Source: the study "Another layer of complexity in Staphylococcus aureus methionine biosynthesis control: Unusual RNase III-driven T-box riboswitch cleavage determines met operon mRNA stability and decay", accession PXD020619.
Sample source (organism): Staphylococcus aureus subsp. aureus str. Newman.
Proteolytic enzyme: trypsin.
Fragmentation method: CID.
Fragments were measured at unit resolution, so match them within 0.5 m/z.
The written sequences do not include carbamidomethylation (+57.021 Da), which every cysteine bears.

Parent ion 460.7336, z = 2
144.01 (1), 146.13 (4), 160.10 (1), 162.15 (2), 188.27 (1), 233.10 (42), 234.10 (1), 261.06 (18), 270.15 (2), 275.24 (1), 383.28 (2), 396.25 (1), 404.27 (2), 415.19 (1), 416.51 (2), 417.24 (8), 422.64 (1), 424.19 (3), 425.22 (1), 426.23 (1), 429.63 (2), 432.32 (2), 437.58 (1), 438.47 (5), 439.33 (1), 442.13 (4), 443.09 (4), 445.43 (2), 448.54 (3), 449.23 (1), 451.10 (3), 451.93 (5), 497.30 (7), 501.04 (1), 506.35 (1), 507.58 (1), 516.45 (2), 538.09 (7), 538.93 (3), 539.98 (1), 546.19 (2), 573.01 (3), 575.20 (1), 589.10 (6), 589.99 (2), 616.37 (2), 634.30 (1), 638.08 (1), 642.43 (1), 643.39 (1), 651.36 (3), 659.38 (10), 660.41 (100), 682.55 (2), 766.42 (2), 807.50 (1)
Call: NFEFIDK(+8), 45%; or another sequence or form, 55%
Neutral mass: 919.453 Da
Fragment ions: 270.15 = y_2+, 451.93 = p-H2O++, 651.36 = b_5+, 659.38 = y_5+, 766.42 = b_6+